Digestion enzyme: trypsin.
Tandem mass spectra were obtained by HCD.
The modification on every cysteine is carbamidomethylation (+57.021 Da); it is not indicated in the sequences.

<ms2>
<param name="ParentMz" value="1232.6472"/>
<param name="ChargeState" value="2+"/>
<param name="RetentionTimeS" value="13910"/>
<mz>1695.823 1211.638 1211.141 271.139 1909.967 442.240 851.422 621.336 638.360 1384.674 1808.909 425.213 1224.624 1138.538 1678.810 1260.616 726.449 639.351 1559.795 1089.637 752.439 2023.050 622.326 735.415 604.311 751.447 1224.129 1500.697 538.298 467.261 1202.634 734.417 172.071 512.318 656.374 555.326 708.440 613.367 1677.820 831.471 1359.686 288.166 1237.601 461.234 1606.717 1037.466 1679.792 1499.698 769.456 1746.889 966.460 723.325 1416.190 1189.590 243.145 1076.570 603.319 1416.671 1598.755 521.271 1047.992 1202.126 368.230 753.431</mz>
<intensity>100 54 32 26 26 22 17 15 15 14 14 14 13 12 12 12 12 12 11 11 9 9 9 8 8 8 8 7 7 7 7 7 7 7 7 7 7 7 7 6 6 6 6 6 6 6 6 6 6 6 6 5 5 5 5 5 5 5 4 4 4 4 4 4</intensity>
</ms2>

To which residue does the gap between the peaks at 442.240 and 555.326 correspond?
The two peaks differ by 113.086; this matches leucine or isoleucine (L/I), residue mass 113.084.

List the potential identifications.
[Carbamyl]-NGVKITLPVDFVTADKFDENAK (confidence 90%); else NGVK[Carbamyl]ITLPVDFVTADKFDENAK (confidence 10%)
The peaks do not settle the modification site.

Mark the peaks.
461.234 y4; 723.325 y6; 851.422 y7; 966.460 y8; 1138.538 y10; 1237.601 y11; 1384.674 y12; 1499.698 y13; 1598.755 y14; 1695.823 y15; 1808.909 y16; 1909.967 y17; 2023.050 y18; 442.240 b4; 555.326 b5; 656.374 b6; 769.456 b7; 1677.820 y15-H2O; 1678.810 y15-NH3; 425.213 b4-NH3; 538.298 b5-NH3; 638.360 b6-H2O; 639.351 b6-NH3; 751.447 b7-H2O; 752.439 b7-NH3; 1224.129 precursor-NH3(2+); 1224.624 precursor-NH3(2+) isotope; 1500.697 y13 isotope

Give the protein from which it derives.
Phosphoglycerate kinase 1 (PGK1, P00558), residues 276 to 297.

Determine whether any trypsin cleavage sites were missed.
The missed-cleavage count is 2, with no cut after K4 and K16.

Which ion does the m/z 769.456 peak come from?
Peak m/z 769.456 -> b7: the first 7 residues (NGVKITL), charge 1+.

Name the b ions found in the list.
b4, b5, b6 and b7.